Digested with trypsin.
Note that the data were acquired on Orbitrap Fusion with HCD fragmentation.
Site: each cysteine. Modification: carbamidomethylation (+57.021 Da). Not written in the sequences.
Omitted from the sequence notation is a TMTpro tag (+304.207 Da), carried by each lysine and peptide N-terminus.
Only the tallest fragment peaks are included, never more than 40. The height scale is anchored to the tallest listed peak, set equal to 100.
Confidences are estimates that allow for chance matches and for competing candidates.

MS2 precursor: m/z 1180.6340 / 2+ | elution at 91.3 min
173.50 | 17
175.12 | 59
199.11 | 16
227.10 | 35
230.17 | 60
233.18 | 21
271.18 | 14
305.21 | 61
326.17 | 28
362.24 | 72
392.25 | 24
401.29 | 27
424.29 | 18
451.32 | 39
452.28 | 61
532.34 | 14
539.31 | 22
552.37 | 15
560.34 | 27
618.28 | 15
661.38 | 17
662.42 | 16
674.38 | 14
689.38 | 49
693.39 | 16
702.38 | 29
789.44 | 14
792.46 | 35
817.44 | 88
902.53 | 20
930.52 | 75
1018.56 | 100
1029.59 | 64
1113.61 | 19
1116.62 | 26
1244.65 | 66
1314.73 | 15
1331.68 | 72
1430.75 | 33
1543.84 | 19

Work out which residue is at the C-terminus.
Arginine [R].

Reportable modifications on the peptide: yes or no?
None to report.

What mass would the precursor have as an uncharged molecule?
Take the m/z, subtract 1.00728, multiply what remains by 2, and you get 2359.253 Da.

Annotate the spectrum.
175.12 -> y1, 199.11 -> PT internal, 227.10 -> PE internal, 271.18 -> y2-NH3, 305.21 -> tag ion, 326.17 -> PEV internal, 362.24 -> b1, 401.29 -> y3, 532.34 -> a3, 560.34 -> b3, 618.28 -> PEVYE internal, 661.38 -> a4, 689.38 -> b4, 693.39 -> y5, 789.44 -> a5, 792.46 -> y6, 817.44 -> b5, 902.53 -> a6, 930.52 -> b6, 1018.56 -> y8, 1029.59 -> b7, 1116.62 -> b8, 1244.65 -> y10, 1331.68 -> y11, 1430.75 -> y12, 1543.84 -> y13

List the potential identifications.
  GPTEQLVSPEPEVYEILR (99%)

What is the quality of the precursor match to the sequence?
A theoretical m/z of 1180.6371 puts the error at -2.6 ppm.

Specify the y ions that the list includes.
y1, y3, y5, y6, y8, y10, y11, y12 and y13.

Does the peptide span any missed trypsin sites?
None.

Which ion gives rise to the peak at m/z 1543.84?
Identity of m/z 1543.84: y13 - the last 13 residues (LVSPEPEVYEILR), charge 1+.